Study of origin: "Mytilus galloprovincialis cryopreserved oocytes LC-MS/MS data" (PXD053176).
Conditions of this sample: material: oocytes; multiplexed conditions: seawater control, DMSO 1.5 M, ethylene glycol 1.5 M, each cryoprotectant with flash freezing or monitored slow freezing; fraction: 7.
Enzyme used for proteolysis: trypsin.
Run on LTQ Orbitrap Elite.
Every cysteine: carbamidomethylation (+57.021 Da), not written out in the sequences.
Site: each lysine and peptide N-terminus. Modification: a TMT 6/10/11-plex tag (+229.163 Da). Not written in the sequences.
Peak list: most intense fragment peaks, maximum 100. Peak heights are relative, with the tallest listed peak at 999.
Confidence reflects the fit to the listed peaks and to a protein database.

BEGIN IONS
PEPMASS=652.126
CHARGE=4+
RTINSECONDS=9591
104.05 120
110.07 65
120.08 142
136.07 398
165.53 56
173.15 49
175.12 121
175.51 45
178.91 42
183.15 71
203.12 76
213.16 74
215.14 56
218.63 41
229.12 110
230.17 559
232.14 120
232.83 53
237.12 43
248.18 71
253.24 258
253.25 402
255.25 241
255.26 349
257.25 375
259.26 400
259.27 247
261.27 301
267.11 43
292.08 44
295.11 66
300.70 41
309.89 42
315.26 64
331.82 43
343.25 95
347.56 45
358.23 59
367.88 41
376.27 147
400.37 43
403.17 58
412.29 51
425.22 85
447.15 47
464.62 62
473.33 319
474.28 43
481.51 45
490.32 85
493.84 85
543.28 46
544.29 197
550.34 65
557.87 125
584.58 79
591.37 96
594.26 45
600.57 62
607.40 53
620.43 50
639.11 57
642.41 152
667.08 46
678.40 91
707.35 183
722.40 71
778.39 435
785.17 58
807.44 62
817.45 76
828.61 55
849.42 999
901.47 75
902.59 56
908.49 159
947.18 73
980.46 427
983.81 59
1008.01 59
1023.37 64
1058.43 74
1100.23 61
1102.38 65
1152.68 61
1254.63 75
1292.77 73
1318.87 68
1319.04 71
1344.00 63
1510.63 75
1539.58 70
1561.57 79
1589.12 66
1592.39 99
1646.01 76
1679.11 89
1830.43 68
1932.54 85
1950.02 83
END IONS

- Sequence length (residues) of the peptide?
  19 residues.

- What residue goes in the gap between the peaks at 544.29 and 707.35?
  Gap: 163.06 | Match: tyrosine (Y) | Residue mass: 163.06

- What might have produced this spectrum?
  QADYAAMVELAVGAGVKPK - firm, 99%

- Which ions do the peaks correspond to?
  104.05 imm M, 136.07 imm Y, 230.17 whole tag, 358.23 b1+, 376.27 y1+, 473.33 y2+, 493.84 y5++, 544.29 b3+, 557.87 y7++, 607.40 y8++, 707.35 b4+, 778.39 b5+, 849.42 b6+, 980.46 b7+

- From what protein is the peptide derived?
  ATP synthase F(0) complex subunit e, mitochondrial (MGAL_10B020123, A0A8B6H2X2), residues 65 to 83.

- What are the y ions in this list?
  y1, y2, y5, y7 and y8.

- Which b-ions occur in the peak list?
  b1, b3, b4, b5, b6 and b7.